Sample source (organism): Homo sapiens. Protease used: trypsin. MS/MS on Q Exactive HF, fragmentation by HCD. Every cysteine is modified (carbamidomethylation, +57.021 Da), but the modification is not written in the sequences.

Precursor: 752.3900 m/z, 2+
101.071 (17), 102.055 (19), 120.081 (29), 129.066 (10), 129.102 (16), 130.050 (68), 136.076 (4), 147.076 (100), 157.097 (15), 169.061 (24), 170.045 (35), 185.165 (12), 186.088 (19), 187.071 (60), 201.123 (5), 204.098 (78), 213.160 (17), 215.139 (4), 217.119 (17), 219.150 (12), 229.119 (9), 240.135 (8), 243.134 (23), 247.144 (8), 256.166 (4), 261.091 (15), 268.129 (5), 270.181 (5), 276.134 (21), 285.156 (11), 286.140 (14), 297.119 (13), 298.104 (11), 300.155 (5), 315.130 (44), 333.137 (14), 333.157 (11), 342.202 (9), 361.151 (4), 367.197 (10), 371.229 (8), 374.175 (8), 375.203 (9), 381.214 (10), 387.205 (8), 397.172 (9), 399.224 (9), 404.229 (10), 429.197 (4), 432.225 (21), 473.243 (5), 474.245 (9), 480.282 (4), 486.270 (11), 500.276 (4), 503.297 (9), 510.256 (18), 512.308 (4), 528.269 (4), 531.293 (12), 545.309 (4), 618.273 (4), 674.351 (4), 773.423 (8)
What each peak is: 147.076 y1 | 204.098 y2 | 333.137 y3 | 618.273 y6 | 247.144 b2 | 375.203 b3 | 432.225 b4 | 531.293 b5 | 773.423 b7 | 129.066 y1-H2O | 130.050 y1-NH3 | 186.088 y2-H2O | 187.071 y2-NH3 | 315.130 y3-H2O | 219.150 a2 | 404.229 a4 | 503.297 a5 | 129.102 internal GV-CO | 157.097 internal GV | 185.165 internal VL-CO | 201.123 internal VE-CO | 213.160 internal VL | 215.139 internal LE-CO | 229.119 internal VE | 243.134 internal LE | 268.129 internal EGV-H2O | 270.181 internal GVL | 276.134 internal FQ | 285.156 internal QGV | 286.140 internal EGV | 300.155 internal LEG | 333.157 internal FQG | 342.202 internal VLE | 399.224 internal GVLE | 429.197 internal ELEG | 101.071 imm(Q) | 102.055 imm(E) | 120.081 imm(F)
Interpretation: VFQGVLELEGVEGQ, probability 99%
Theoretical neutral mass: 1502.7617 Da
Explained intensity: 74%
Backbone bonds with an ion: 9 of 13
Protein's organism: Homo sapiens
Cleavage: one end was not made by the enzyme